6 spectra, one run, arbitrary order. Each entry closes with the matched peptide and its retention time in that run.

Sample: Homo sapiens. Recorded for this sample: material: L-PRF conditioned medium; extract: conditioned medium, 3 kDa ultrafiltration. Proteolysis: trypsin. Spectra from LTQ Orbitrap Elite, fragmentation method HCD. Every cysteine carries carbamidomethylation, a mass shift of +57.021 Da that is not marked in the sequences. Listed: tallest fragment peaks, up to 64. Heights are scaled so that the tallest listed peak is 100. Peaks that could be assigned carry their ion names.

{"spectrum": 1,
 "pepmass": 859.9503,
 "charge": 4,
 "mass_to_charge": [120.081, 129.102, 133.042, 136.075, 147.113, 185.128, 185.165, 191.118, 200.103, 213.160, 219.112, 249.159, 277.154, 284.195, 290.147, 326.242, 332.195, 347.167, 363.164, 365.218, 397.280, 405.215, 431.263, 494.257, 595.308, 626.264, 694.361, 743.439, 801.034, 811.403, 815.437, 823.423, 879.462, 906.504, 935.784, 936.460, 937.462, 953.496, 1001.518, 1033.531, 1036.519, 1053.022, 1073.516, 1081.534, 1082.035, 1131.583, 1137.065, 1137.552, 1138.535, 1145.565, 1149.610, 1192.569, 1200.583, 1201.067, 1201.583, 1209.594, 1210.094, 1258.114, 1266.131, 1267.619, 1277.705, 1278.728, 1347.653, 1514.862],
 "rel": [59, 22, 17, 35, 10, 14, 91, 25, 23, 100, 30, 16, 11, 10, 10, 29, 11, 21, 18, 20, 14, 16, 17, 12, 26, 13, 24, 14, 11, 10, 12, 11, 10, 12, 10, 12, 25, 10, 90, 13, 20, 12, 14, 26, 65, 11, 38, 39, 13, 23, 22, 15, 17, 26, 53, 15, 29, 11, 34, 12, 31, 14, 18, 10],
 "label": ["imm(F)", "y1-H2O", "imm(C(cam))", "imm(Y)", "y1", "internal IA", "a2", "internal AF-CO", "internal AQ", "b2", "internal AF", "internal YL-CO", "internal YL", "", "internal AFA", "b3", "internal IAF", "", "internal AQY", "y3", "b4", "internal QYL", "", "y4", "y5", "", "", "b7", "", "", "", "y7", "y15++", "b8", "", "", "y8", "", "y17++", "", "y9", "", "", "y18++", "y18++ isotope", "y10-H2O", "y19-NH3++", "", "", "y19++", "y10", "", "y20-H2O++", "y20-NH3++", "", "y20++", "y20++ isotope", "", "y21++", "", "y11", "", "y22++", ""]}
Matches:
1. VLIAFAQYLQQCPFEDHVKLVNEVTEFAK - almost certain
RT (min): 146.7

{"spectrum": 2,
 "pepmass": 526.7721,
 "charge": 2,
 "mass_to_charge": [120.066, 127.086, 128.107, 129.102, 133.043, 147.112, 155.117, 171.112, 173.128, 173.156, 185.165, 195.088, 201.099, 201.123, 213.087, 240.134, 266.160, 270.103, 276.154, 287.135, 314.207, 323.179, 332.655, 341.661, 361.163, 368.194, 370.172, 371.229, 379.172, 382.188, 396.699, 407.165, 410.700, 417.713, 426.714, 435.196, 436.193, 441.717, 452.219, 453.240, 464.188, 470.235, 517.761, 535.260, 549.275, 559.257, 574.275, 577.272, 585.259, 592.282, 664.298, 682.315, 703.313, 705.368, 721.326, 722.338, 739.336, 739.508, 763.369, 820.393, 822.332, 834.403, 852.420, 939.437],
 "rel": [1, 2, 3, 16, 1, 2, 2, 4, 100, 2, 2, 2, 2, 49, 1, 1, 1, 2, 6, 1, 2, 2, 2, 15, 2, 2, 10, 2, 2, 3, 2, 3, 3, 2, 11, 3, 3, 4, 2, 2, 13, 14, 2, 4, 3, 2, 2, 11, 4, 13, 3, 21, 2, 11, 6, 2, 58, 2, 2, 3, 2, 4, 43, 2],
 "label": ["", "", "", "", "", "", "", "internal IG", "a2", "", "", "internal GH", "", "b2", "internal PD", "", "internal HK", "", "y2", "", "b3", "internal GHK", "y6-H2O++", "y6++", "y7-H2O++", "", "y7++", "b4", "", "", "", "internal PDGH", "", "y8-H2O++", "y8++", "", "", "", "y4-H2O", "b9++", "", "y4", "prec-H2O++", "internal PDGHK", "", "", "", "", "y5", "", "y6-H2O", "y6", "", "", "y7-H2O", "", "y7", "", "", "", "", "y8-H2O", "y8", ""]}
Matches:
1. TVIGPDGHKE - almost certain
RT (min): 21.9

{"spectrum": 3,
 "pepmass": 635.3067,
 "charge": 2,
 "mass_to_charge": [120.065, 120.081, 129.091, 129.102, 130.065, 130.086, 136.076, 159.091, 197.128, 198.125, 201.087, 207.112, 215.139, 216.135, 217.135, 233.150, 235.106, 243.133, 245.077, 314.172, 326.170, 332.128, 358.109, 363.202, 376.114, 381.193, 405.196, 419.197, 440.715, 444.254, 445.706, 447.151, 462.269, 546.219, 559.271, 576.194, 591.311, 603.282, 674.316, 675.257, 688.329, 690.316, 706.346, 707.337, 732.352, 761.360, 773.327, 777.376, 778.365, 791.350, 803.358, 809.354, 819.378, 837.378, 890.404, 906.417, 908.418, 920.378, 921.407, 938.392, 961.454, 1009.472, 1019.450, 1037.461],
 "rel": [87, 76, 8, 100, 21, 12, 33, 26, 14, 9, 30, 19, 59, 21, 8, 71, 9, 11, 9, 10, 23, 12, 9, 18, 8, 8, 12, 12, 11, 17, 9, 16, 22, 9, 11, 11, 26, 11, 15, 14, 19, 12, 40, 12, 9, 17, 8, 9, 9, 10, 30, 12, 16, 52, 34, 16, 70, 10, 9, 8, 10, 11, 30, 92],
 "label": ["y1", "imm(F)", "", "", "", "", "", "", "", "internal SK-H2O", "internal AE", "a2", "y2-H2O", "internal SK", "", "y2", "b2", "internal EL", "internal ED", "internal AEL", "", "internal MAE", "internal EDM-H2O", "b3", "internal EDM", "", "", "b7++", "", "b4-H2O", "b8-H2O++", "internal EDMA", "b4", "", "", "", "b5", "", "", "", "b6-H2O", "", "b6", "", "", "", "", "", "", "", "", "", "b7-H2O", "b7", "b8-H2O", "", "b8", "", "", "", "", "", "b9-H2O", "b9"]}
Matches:
1. FSKVEDMAELT - almost certain
RT (min): 68.0

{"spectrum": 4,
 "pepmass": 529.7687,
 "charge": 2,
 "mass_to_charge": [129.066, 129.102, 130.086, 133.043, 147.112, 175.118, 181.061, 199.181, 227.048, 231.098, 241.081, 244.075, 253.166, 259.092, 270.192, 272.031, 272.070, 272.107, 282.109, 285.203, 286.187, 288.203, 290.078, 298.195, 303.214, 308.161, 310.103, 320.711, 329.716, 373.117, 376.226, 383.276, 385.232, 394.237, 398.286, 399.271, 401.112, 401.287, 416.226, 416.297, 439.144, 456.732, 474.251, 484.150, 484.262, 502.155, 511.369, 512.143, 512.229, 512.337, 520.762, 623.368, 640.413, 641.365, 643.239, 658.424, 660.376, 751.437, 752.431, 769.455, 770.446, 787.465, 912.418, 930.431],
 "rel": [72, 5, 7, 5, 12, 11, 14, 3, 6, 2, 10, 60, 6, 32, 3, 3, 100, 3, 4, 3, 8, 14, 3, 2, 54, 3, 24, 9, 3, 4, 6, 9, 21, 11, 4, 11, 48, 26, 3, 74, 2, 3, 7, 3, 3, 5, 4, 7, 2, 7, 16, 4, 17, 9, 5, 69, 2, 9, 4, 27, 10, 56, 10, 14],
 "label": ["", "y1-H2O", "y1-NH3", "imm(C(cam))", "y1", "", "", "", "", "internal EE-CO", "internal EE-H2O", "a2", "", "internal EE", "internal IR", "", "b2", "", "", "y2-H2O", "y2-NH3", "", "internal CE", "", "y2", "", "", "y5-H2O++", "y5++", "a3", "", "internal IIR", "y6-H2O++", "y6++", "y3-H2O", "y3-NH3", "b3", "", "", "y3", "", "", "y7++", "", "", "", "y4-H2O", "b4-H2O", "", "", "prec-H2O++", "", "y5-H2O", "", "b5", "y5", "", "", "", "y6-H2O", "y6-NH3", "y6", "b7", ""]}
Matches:
1. [Glu->pyro-Glu]-ECEEIIRK - highly likely
RT (min): 22.6

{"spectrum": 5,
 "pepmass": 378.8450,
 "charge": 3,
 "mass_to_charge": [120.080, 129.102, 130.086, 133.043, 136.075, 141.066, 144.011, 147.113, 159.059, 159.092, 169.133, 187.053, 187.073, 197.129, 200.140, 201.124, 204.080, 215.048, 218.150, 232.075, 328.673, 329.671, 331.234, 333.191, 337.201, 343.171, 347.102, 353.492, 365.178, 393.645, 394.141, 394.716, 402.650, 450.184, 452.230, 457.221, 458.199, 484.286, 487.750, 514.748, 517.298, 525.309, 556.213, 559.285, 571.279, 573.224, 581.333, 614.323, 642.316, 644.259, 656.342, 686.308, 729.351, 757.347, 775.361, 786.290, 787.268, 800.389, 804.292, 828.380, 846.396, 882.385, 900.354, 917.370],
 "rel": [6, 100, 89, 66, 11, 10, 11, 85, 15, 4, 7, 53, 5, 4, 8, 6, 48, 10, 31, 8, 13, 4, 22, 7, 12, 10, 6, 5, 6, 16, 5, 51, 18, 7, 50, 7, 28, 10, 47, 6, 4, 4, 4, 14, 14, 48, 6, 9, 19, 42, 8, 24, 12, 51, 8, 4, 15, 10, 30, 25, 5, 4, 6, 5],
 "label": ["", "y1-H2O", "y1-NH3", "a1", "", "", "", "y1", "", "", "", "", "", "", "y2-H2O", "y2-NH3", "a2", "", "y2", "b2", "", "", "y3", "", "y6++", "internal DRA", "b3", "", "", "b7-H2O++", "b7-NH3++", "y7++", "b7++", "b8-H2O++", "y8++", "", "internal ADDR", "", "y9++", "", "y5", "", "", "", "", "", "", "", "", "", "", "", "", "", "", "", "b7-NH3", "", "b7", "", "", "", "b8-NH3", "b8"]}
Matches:
1. CADDRADLAK - almost certain
RT (min): 36.7

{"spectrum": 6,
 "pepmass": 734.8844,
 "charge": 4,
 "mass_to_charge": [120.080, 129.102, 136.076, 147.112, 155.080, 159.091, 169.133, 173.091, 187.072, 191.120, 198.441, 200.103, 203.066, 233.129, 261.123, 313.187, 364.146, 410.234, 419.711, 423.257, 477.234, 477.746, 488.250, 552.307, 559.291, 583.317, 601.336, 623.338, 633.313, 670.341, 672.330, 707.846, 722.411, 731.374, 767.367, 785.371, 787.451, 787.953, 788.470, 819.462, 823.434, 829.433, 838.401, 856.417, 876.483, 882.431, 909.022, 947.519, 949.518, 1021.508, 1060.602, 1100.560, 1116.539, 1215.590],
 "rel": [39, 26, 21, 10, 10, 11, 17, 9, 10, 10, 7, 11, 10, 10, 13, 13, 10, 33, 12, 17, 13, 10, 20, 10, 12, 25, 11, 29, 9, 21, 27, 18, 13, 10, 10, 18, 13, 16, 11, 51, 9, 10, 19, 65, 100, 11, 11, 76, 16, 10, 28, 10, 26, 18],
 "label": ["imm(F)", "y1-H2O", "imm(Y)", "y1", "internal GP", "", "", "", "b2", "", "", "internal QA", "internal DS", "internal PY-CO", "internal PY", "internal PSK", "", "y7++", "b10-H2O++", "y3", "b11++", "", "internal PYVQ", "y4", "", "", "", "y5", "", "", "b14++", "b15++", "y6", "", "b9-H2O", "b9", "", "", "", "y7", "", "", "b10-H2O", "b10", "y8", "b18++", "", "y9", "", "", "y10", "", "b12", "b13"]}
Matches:
1. ADSPSKAGAAPYVQAFDSLLAGPVAEYLK - almost certain
RT (min): 156.2